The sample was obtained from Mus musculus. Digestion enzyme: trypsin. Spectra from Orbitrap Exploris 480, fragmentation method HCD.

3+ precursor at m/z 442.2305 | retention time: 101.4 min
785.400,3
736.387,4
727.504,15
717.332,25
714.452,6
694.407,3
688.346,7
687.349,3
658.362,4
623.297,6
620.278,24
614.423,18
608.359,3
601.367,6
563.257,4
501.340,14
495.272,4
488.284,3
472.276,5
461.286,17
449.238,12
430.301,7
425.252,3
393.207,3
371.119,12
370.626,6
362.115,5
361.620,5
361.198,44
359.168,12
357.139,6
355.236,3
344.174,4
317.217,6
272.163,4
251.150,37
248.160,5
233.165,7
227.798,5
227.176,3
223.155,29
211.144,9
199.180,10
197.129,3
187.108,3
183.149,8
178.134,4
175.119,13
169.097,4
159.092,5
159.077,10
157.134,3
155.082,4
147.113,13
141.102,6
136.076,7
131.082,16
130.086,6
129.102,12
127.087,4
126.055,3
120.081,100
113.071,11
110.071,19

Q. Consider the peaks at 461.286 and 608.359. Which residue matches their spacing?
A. The spacing of 147.073 matches phenylalanine (F), whose residue mass is 147.068.

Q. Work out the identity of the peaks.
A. y1 +R 175.119, y2 +W 361.198, y4 +SD 563.257, y5 +G 620.278, y6 +P 717.332, y6(2+) 359.168, b2 +HI 251.150, b4 +PL 461.286, b5 +F 608.359, y2-17 344.174, a2 223.155, int. PG-28 127.087, int. PG 155.082, int. IP-28 183.149, int. IP 211.144, int. PGSD 357.139, Imm-H 110.071, Imm-F 120.081, Imm-W 159.092

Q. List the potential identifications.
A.
- HIPLFPGSDWR 99%

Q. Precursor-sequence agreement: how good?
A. Expected m/z 442.2314; deviation -2.1 ppm.

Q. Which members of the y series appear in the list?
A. y1, y2, y4, y5 and y6.

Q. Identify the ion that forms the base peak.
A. Assignment for m/z 120.081: Imm-F, i.e. the immonium ion of phenylalanine.

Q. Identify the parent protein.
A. DNA (cytosine-5)-methyltransferase 1 (Dnmt1, P13864), residues 1430 to 1440.